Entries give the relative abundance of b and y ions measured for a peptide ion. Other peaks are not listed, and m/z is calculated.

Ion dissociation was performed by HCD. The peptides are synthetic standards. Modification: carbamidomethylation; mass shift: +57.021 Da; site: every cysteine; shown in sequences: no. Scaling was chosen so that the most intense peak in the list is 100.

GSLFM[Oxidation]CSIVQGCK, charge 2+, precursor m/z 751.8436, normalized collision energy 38
145.061:5 "b_2"
147.113:29 "y_1"
258.145:27 "b_3"
307.143:40 "y_2"
364.165:100 "y_3"
405.213:6 "b_4"
492.223:65 "y_4"
549.741:2 "y_9^2+"
552.249:2 "b_5"
591.292:82 "y_5"
704.376:19 "y_6"
791.408:36 "y_7"
951.439:46 "y_8"
1098.474:10 "y_9"
1245.542:3 "y_10"

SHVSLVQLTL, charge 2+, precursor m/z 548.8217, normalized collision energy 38
132.102:28 "y_1"
225.098:88 "b_2"
233.150:66 "y_2"
312.179:9 "b_6^2+"
324.167:67 "b_3"
346.234:1 "y_3"
376.208:3 "b_7^2+"
411.199:39 "b_4"
483.274:2 "b_9^2+"
524.283:84 "b_5"
623.351:100 "b_6"
751.410:61 "b_7"
864.494:6 "b_8"

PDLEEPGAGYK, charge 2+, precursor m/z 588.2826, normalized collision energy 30
147.113:27 "y_1"
213.087:100 "b_2"
310.176:5 "y_2"
326.171:32 "b_3"
367.198:9 "y_3"
455.214:17 "b_4"
584.256:16 "b_5"
592.309:87 "y_6"
721.352:37 "y_7"
809.368:6 "b_8"
850.394:45 "y_8"
963.478:53 "y_9"
1078.505:61 "y_10"

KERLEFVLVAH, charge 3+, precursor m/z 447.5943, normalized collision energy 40
156.077:100 "y_1"
163.595:1 "y_3^2+"
207.627:1 "b_3^2+"
220.137:1 "y_4^2+"
227.114:39 "y_2"
258.145:1 "b_2"
264.169:1 "b_4^2+"
326.182:10 "y_3"
328.690:2 "b_5^2+"
402.224:4 "b_6^2+"
414.246:2 "b_3"
439.266:9 "y_4"
451.758:3 "b_7^2+"
508.300:1 "b_8^2+"
527.330:1 "b_4"
538.335:2 "y_5"
542.319:1 "y_9^2+"
606.840:1 "y_10^2+"
656.373:6 "b_5"
803.441:4 "b_6"
902.509:3 "b_7"
1015.594:2 "b_8"

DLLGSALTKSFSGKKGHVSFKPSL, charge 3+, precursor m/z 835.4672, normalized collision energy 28
110.071:9 "imm. H"
219.134:11 "y_2"
229.118:79 "b_2"
316.187:100 "y_3"
342.202:21 "b_3"
399.224:12 "b_4"
444.282:12 "y_4"
550.317:9 "y_10^2+"
557.293:10 "b_6"
678.382:33 "y_6"
759.925:12 "y_14^2+"
767.435:13 "b_15^2+"
777.451:9 "y_7"
803.441:15 "y_15^2+"
914.509:25 "y_8"
918.012:15 "y_17^2+"
971.531:9 "y_9"
974.554:10 "y_18^2+"
1010.073:12 "y_19^2+"
1082.100:45 "y_21^2+"
1095.108:25 "b_21^2+"
1138.642:16 "y_22^2+"

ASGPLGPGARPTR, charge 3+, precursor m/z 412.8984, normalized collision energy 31
159.076:8 "b_2"
175.119:6 "y_1"
329.193:1 "y_6^2+"
373.219:4 "y_3"
377.720:21 "y_7^2+"
406.230:100 "y_8^2+"
462.772:75 "y_9^2+"
511.299:41 "y_10^2+"
539.809:71 "y_11^2+"
580.309:1 "b_7"
583.325:35 "y_12^2+"
600.358:1 "y_5"
657.379:1 "y_6"
754.432:1 "y_7"
811.453:2 "y_8"
924.537:1 "y_9"

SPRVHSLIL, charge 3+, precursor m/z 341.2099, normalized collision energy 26
132.102:71 "y_1"
289.164:35 "b_5^2+"
332.680:95 "b_6^2+"
341.193:100 "b_3"
389.222:51 "b_7^2+"
445.764:9 "b_8^2+"
577.320:10 "b_5"
664.353:34 "b_6"
777.437:43 "b_7"

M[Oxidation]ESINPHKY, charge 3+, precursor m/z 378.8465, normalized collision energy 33
182.081:58 "y_1"
272.648:53 "y_4^2+"
277.085:24 "b_2"
310.176:73 "y_2"
329.669:19 "y_5^2+"
364.117:15 "b_3"
447.235:82 "y_3"
544.288:100 "y_4"
658.331:18 "y_5"
771.415:5 "y_6"

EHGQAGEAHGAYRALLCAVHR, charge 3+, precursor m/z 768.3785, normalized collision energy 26
175.119:14 "y_1"
267.109:43 "b_2"
324.130:7 "b_3"
452.189:8 "b_4"
523.226:8 "b_5"
629.846:3 "y_10^2+"
693.875:13 "y_12^2+"
755.398:4 "y_6"
797.923:21 "y_14^2+"
890.955:54 "y_16^2+"
926.473:36 "y_17^2+"
990.503:16 "y_18^2+"
1019.013:100 "y_19^2+"

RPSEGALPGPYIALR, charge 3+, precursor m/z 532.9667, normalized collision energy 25
175.119:1 "y_1"
254.161:1 "b_2"
264.132:1 "b_5^2+"
288.203:1 "y_2"
299.651:4 "b_6^2+"
356.193:5 "b_7^2+"
359.240:2 "y_3"
366.724:16 "y_6^2+"
395.235:1 "y_7^2+"
404.719:2 "b_8^2+"
433.230:2 "b_9^2+"
443.761:100 "y_8^2+"
470.236:1 "b_4"
472.324:3 "y_4"
481.756:1 "b_10^2+"
500.303:4 "y_9^2+"
563.288:1 "b_11^2+"
598.294:32 "b_6"
619.830:1 "b_12^2+"
635.388:2 "y_5"
655.349:1 "b_13^2+"
711.378:56 "b_7"
732.440:9 "y_6"
789.462:10 "y_7"
865.453:5 "b_9"
886.515:24 "y_8"
999.599:1 "y_9"
1125.569:1 "b_11"

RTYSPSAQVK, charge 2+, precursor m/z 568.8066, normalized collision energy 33
147.113:41 "y_1"
246.181:34 "y_2"
258.156:1 "b_2"
303.156:2 "b_5^2+"
346.672:5 "b_6^2+"
374.240:4 "y_3"
382.190:8 "b_7^2+"
421.219:4 "b_3"
445.277:4 "y_4"
446.220:5 "b_8^2+"
495.754:3 "b_9^2+"
508.251:22 "b_4"
532.309:2 "y_5"
605.304:1 "b_5"
629.362:7 "y_6"
692.336:34 "b_6"
716.394:3 "y_7"
763.373:59 "b_7"
879.457:2 "y_8"
891.432:100 "b_8"
980.505:4 "y_9"
990.500:26 "b_9"